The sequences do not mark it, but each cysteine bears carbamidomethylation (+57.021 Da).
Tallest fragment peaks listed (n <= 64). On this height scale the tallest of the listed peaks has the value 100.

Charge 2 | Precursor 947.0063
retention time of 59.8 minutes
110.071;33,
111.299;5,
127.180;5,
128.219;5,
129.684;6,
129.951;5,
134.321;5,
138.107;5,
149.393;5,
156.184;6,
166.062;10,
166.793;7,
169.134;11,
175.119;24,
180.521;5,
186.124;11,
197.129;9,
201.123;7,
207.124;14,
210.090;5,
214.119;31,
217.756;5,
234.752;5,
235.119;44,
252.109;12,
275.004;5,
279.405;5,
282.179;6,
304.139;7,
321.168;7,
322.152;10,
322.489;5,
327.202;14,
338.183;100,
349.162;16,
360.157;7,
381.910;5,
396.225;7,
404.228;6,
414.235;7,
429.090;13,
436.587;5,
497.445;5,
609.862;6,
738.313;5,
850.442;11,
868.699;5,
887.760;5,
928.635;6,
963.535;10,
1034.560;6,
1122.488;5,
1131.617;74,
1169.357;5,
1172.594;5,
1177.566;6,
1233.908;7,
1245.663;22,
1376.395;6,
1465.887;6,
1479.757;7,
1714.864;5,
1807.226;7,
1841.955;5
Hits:
* [Carbamyl]-GLLSPHNPALAAAALDYR [0.99]
Explained intensity: 65%
Bonds covered: 10 of 17
Neutral mass: 1891.998 Da
Stretches of unproven order: G1-L2, P5-H6, A11-D16
Annotation: 110.071 is imm. H, 175.119 is y1, 186.124 is a2, 201.123 is internal LS, 207.124 is internal PH-CO, 214.119 is b2, 235.119 is internal PH, 252.109 is internal HN, 282.179 is internal PAL, 304.139 is internal SPH-H2O, 322.152 is internal SPH, 327.202 is b3, 338.183 is y2, 349.162 is internal PHN, 396.225 is b4-H2O, 414.235 is b4, 850.442 is y8, 963.535 is y9, 1034.560 is y10, 1131.617 is y11, 1245.663 is y12

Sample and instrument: Taxon: Homo sapiens. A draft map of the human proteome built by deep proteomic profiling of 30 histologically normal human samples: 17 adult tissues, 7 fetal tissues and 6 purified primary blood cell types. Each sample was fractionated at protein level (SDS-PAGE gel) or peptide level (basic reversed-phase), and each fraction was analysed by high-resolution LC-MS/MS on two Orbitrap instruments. Recorded for this sample: clinical group: histologically normal; time: adult; material: CD4+ T cells; extract: basic reversed-phase peptide fractionation; method: basic reversed-phase fractionation, LTQ Orbitrap Velos; fraction: 13. Frag. method: HCD.